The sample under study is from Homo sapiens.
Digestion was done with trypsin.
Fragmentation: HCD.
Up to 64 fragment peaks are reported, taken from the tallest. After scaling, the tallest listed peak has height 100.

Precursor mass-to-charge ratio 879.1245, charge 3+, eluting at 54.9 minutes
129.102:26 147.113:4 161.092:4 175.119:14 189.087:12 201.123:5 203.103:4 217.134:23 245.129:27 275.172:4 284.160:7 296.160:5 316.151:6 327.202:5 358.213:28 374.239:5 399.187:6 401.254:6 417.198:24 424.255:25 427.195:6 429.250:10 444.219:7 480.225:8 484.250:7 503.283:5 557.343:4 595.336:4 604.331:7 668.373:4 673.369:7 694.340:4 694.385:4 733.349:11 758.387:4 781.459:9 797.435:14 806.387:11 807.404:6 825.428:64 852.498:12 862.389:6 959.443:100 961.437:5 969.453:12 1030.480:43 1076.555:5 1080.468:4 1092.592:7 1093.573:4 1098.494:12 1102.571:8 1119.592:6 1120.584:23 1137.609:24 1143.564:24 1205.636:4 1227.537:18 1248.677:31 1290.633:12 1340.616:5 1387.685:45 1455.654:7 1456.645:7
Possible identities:
  ETPRPLMPPTKPFLAPETTSPGDR - confident, 99%
Bonds covered: 13 of 23
Species: Homo sapiens
Neutral mass: 2634.352 Da
Residues the ladder does not order: E1-R4, P5-L6, P8-T10, T18-S20, P21-D23
Identified fragments:
  161.092 internal TS-CO
  175.119 y1
  189.087 internal TS
  203.103 a2
  217.134 internal PF-CO
  245.129 internal PF
  296.160 internal PPT
  327.202 internal PTK
  358.213 internal PFL
  399.187 internal APET
  424.255 internal PPTK
  427.195 y4-NH3
  429.250 internal PFLA
  444.219 y4
  480.225 y9²⁺
  484.250 b4
  595.336 internal PRPLM
  668.373 internal PPTKPF
  673.369 b12²⁺
  694.340 y13²⁺
  694.385 b6
  733.349 y7
  758.387 y14²⁺
  797.435 a7
  825.428 b7
  862.389 y8
  959.443 y9
  1030.480 y10
  1076.555 y20²⁺
  1092.592 a10
  1102.571 b10-H2O
  1120.584 b10
  1143.564 y11
  1248.677 b11
  1290.633 y12
  1387.685 y13